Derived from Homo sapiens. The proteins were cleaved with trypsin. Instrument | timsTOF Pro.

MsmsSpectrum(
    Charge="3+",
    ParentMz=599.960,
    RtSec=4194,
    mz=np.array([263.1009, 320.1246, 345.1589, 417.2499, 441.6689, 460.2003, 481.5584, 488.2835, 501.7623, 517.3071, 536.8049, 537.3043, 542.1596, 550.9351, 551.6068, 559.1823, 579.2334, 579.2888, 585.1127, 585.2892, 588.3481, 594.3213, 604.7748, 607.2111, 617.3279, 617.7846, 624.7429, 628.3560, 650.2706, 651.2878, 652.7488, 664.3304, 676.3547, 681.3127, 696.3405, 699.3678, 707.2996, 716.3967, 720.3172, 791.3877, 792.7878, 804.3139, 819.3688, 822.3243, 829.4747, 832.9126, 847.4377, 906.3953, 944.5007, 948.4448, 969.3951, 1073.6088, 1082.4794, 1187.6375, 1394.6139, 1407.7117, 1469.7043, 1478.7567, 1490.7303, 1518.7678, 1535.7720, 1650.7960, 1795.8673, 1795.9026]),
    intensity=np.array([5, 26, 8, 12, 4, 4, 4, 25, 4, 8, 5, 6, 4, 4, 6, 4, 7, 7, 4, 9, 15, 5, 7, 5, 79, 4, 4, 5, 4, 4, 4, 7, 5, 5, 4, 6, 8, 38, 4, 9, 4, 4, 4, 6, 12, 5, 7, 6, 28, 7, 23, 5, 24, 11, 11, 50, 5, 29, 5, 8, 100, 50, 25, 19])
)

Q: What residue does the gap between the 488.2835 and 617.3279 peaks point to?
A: The residue mass of glutamate (E) is 129.0426, which matches the gap of 129.0444.

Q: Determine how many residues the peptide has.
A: 16 residues.

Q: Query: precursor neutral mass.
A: 1796.858 Da, which is the difference m/z − 1.00728 multiplied by 3.

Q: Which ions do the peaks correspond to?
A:
* 417.2499 = y3
* 488.2835 = y4
* 617.3279 = y5
* 716.3967 = y6
* 829.4747 = y7
* 944.5007 = y8
* 536.8049 = y9++
* 1187.6375 = y10
* 594.3213 = y10++
* 1407.7117 = y12
* 1478.7567 = y13
* 1535.7720 = y14
* 1650.7960 = y15
* 550.9351 = y15+++
* 263.1009 = b2
* 320.1246 = b3
* 969.3951 = b9
* 1082.4794 = b10
* 699.3678 = y6-NH3
* 1518.7678 = y14-NH3

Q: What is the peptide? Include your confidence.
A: FDGAGYDKDLVEALER
Confidence in the match: near certain, 99%